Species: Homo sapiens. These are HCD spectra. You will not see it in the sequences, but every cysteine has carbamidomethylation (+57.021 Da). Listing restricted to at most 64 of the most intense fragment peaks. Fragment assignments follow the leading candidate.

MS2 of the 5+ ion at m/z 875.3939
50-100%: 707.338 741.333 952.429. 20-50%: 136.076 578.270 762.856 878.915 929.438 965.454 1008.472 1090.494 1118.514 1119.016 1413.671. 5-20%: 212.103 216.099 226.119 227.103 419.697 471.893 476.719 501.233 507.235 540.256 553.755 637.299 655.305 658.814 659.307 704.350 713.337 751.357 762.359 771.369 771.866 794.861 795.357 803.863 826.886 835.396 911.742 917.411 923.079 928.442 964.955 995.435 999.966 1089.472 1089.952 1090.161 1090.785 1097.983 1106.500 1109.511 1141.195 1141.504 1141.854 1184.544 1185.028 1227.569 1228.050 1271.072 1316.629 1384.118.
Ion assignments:
707.34 → y11++
952.43 → b9
741.33 → b7
1119.02 → y19++ 13C
929.44 → y15++
1008.47 → y17++
1118.51 → y19++
1413.67 → y11
965.45 → y16++ 13C
878.92 → y14++
136.08 → immonium Y
578.27 → b6
762.86 → y12-NH3++
553.76 → b11++
1106.50 → b11
964.96 → y16++
923.08 → y24+++
803.86 → b16++
1384.12 → y24++
795.36 → b16-NH3++
212.10 → int NP
476.72 → b9++
1271.07 → y22++
658.81 → y10++
826.89 → y13-NH3++
1109.51 → y19-H2O++
507.24 → b5
835.40 → y13++
1089.47 → b11-NH3
501.23 → int PSTSQ
540.26 → int PHAAY
762.36 → y12-H2O++
794.86 → b16-H2O++
227.10 → int PQ(deam)
226.12 → int QP
928.44 → y7
1316.63 → y10
1097.98 → b22++
771.87 → y12++ 13C
471.89 → y11+++
713.34 → a7
995.44 → b20-NH3++
771.37 → y12++
704.35 → y5
216.10 → int SQ
999.97 → y17-NH3++
419.70 → b8++
Peptide matches:
1. SNPHAAYPNPGPSTSQPQ(deam)SSMGYSATSQQPPQYSHQTHRY (confidence 90%)
2. SNPHAAYPNPGPSTSQPQSSMGYSATSQQPPQYSHQTHRY picked at isotope +1 (confidence 5%)
Calculated monoisotopic mass: 4371.9264 Da
Bonds covered: 20 of 39
Protein match: Cyclin-dependent kinase 8 (CDK8, P49336)
Location: 425-464
Taxon: Homo sapiens
Precursor neutral mass: 4371.933 Da